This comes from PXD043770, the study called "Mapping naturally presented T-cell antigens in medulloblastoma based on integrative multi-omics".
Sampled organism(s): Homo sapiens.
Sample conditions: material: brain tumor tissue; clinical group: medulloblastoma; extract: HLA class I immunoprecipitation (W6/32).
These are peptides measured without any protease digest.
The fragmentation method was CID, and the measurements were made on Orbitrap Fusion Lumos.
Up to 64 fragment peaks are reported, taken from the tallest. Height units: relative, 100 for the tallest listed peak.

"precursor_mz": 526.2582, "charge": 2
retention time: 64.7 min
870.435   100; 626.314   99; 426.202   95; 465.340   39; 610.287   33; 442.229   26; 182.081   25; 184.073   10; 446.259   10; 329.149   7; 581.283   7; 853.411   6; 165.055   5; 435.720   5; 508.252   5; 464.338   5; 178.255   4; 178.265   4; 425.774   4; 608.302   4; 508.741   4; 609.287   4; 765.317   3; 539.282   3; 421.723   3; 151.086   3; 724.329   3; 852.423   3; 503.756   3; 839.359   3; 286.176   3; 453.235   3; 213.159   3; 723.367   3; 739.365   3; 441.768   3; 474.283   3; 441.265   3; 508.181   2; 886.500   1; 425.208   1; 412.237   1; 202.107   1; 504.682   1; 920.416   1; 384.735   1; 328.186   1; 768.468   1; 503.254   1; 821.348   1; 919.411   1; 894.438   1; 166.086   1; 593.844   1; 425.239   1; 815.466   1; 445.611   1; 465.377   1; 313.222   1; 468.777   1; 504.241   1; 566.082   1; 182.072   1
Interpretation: VLDNPSPFY
Probability correct: 99%
Formula: C50H70N10O15; Error: -0.3 ppm; Explained intensity: 72%; Backbone bonds with an ion: 7 of 8; Source protein: Histone chaperone ASF1A (ASF1A, Q9Y294); Residues: 11-19; Protein's organism: Homo sapiens; Observed mass: 1050.502 Da; Stretches of unproven order: V1-L2
Peaks accounted for: 870.435 (b(8)), 626.314 (b(6)), 426.202 (y(3)), 610.287 (y(5)), 442.229 (b(4)), 182.081 (y(1)), 329.149 (y(2)), 853.411 (b(8)-NH3), 608.302 (b(6)-H2O), 609.287 (b(6)-NH3), 539.282 (b(5)), 724.329 (y(6)), 852.423 (b(8)-H2O), 839.359 (y(7)), 213.159 (b(2)), 723.367 (b(7)), 328.186 (b(3)), 821.348 (y(7)-H2O)